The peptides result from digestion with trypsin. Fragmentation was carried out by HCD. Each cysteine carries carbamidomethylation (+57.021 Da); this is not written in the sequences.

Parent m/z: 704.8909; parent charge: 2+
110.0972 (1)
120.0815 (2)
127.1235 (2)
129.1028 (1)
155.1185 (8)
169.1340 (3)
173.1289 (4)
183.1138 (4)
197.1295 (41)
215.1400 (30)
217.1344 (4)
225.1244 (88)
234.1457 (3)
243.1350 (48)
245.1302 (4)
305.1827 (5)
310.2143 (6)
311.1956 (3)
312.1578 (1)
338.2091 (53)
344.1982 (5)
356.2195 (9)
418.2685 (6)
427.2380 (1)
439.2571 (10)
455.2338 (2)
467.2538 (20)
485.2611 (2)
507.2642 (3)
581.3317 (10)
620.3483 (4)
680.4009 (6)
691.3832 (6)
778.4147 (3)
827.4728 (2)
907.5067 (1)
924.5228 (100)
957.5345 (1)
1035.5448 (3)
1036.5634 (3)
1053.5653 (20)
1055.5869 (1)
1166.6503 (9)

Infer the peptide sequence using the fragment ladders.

With a charge of 2+, the precursor at m/z 704.8909 amounts to 1407.767 Da as a neutral molecule.

Take water plus a proton (19.018) as the start and read the y series from the C-terminus:
y2 234.1457: +215.1279 = a gap consistent with K + S
y3 305.1827: +71.0370 = A
y4 418.2685: +113.0858 = L/I
y5 581.3317: +163.0632 = Y
y6 680.4009: +99.0692 = V
y7 827.4728: +147.0719 = F
y8 924.5228: +97.0500 = P
y9 1053.5653: +129.0425 = E
y10 1166.6503: +113.0850 = L/I
MH+ minus the last y ion: 242.12 = a gap consistent with E + L/I, or K + N

b series, read from the N-terminus, beginning at a proton (1.007):
b2 243.1350: +242.1277 = a gap consistent with E + L/I, or K + N
b3 356.2195: +113.0845 = L/I
b4 485.2611: +129.0416 = E

What the steps support is {242.1277}LEPFVYLA{215.1279}; they leave the rest open. Mass does not tell L from I, so L stands for either.

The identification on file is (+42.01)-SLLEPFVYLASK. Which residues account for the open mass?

(+42.01)-SL weighs 242.127, for the gap of 242.1277.
SK weighs 215.127, for the gap of 215.1279.
The peptide's calculated mass is 1407.765 Da.

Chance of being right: 0.99
Peaks accounted for:
- y2+, 234.1457
- y3+, 305.1827
- y4+, 418.2685
- y5+, 581.3317
- y6+, 680.4009
- y7+, 827.4728
- y8+, 924.5228
- y9+, 1053.5653
- y10+, 1166.6503
- b2+, 243.1350
- b3+, 356.2195
- b4+, 485.2611
- y1-H2O+, 129.1028
- b2-H2O+, 225.1244
- b3-H2O+, 338.2091
- b4-H2O+, 467.2538
- a2+, 215.1400
- int PF-CO, 217.1344
- int PF, 245.1302
- int PFV, 344.1982
- int PFVY, 507.2642
- int PFVYL, 620.3483
- int PFVYLA, 691.3832
- imm F, 120.0815